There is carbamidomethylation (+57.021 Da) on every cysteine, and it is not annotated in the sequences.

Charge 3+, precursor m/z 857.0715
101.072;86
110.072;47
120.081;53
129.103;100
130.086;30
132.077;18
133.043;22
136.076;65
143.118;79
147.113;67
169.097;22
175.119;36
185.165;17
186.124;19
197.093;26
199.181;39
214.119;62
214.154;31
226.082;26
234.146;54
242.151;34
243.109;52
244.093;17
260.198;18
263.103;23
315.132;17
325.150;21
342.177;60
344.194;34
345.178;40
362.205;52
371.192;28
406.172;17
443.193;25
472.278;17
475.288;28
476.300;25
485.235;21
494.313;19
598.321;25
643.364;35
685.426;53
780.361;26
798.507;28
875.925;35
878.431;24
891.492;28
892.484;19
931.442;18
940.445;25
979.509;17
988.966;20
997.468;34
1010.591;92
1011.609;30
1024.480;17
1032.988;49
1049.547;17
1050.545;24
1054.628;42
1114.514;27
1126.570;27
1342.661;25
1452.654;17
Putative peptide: VNQYANECAEENHPDLPLIQSK
Estimated probability: 99%
Chemical formula: C109H169N31O39S | Theoretical neutral mass: 2568.1915 Da | Explained intensity: 64% | Cleavages seen: 13 of 21 | Source protein: Spectrin alpha chain, erythrocytic 1 (SPTA1, P02549) | Species: Homo sapiens | Order not shown by the fragments: V1-N2, C8-H13, P14-D15, P17-L18
Peak labels: y1-H2O = 129.10, y9 = 1010.59, imm Q = 101.07, y1 = 147.11, imm Y = 136.08, b2 = 214.12, b3 = 342.18, y2 = 234.15, y6 = 685.43, internal NQ = 243.11, y3 = 362.21, y18^2+ = 1032.99, imm H = 110.07, y3-NH3 = 345.18, y15^2+ = 875.93, y17^2+ = 997.47, internal IQ = 242.15, y3-H2O = 344.19, internal IQ-CO = 214.15, y1-NH3 = 130.09, y4 = 475.29, y7 = 798.51, y19^2+ = 1114.51, internal NE-H2O = 226.08, b2-NH3 = 197.09, y16^2+ = 940.45, imm C(cam) = 133.04, b3-NH3 = 325.15, y17-NH3^2+ = 988.97, a2 = 186.12, y16-H2O^2+ = 931.44, internal NQY = 406.17, internal NE = 244.09, internal ANE = 315.13, y18-NH3^2+ = 1024.48

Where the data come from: The sample comes from Homo sapiens. Recorded for this sample: material: liver tissue; method: LC-MS/MS, Q Exactive HF. Spectra were acquired by HCD fragmentation.